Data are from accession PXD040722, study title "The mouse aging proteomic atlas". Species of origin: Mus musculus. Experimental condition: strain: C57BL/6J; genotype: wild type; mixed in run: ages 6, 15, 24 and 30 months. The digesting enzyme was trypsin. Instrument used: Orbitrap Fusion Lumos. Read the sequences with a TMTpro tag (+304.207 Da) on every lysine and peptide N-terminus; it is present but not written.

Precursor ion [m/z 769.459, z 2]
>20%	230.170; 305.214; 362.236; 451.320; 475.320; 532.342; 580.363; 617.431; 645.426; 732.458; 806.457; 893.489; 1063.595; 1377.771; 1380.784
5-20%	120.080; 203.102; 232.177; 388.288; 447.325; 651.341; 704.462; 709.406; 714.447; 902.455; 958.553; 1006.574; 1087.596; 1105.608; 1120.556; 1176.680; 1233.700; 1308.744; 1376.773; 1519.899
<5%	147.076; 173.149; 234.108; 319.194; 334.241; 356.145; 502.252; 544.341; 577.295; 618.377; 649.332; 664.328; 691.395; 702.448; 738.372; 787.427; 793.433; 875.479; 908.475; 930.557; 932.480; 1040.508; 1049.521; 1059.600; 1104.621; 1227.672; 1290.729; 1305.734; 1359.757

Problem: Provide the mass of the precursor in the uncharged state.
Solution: 1536.903 Da; that is (m/z − 1.00728) times 2.

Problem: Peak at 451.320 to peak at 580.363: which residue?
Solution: The residue matching the gap of 129.043 is glutamate (E), residue mass 129.043.

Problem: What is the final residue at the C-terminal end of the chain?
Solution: Residue: lysine (K).

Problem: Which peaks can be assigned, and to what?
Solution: y1 +K = 451.320 | y2 +E = 580.363 | y3 +E = 709.406 | y4 +P = 806.457 | y5 +S = 893.489 | y6 +L = 1006.574 | y7 +G = 1063.595 | y8 +L = 1176.680 | b1 +G = 362.236 | b2 +L = 475.320 | b3 +G = 532.342 | b4 +L = 645.426 | b5 +S = 732.458 | b7 +PE = 958.553 | b8 +E = 1087.596 | y3-H2O = 691.395 | y5-H2O = 875.479 | b5-H2O = 714.447 | a1 = 334.241 | a2 = 447.325 | a4 = 617.431 | a5 = 704.462 | a7 = 930.557 | a8 = 1059.600 | int(PEE) = 356.145 | tag ion = 305.214

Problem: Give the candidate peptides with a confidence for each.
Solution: GLGLSPEEK
Confidence: high, 99%

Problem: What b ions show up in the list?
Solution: b1, b2, b3, b4, b5, b7 and b8.

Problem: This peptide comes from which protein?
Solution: Apoptosis-inducing factor 1, mitochondrial (Aifm1, Q9Z0X1), residues 100 to 108.

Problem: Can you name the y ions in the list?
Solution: y1, y2, y3, y4, y5, y6, y7 and y8.

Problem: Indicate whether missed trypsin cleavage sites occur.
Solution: Zero.